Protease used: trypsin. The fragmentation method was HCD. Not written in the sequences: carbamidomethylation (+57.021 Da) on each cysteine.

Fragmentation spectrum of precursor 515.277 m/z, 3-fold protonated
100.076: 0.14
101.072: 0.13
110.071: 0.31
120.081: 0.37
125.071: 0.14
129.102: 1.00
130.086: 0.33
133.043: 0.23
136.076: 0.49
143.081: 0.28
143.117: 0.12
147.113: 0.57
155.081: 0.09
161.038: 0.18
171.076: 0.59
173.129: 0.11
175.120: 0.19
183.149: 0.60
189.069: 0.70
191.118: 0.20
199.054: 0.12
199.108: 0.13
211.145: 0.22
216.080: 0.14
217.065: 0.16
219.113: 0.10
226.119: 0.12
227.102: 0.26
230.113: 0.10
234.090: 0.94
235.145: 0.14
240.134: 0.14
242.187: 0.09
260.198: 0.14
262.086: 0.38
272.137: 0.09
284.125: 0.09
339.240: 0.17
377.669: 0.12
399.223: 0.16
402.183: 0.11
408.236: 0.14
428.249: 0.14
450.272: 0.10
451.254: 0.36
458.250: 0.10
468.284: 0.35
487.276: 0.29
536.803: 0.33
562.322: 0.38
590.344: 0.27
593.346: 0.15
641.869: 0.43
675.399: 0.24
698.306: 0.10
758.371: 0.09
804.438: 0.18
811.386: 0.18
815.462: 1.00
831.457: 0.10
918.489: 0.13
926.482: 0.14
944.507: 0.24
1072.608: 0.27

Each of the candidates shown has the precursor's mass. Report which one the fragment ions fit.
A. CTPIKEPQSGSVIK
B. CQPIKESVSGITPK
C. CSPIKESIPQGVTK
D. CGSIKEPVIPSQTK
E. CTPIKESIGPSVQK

The peptide is CTPIKEPQSGSVIK (A).

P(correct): 0.99
Peak identities: 147.113 = y1, 260.198 = y2, 590.344 = y6, 815.462 = y8, 408.236 = y8 2+, 944.507 = y9, 1072.608 = y10, 536.803 = y10 2+, 593.346 = y11 2+, 641.869 = y12 2+, 428.249 = y12 3+, 262.086 = b2, 129.102 = y1-H2O, 130.086 = y1-NH3, 242.187 = y2-H2O, 133.043 = a1, 234.090 = a2, 339.240 = internal-PIK, 468.284 = internal-PIKE, 101.072 = Q immonium